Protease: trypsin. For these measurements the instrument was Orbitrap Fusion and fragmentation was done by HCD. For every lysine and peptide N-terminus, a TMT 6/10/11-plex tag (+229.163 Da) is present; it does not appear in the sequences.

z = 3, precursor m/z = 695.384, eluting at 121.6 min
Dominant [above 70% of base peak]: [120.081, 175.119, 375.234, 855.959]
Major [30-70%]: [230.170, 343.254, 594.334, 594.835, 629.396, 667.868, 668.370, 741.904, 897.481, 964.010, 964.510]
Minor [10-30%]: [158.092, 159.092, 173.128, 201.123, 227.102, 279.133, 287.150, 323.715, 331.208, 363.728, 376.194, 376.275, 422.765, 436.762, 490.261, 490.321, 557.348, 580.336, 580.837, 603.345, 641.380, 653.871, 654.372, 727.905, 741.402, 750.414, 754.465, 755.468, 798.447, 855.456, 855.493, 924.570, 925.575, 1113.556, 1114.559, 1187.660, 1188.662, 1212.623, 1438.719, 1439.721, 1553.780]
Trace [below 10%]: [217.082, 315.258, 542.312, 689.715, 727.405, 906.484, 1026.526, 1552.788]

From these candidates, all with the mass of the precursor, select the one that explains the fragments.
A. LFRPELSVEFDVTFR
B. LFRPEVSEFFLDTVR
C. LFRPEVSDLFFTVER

Answer: B, LFRPEVSEFFLDTVR. In terms of matched b and y ions, the counts are 7 for A, 19 for B and 9 for C.

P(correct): 99%
Marked peaks: 120.08 imm(F), 158.09 y1-NH3+, 173.13 int. TV-CO, 175.12 y1+, 201.12 int. TV, 217.08 int. SE, 227.10 int. PE, 230.17 tag ion, 315.26 a1+, 323.72 b3++, 343.25 b1+, 363.73 b4-NH3++, 375.23 y3+, 436.76 b5++, 490.26 y4+, 490.32 b2+, 594.33 b8++, 594.84 b8++ isotope, 603.35 y5+, 629.40 b3-NH3+, 667.87 b9++, 668.37 b9++ isotope, 741.40 b10++, 750.41 y6+, 855.46 b12++, 855.49 b5-NH3+, 897.48 y7+, 1026.53 y8+, 1113.56 y9+, 1114.56 y9+ isotope, 1187.66 b8+, 1188.66 b8+ isotope, 1212.62 y10+, 1438.72 y12+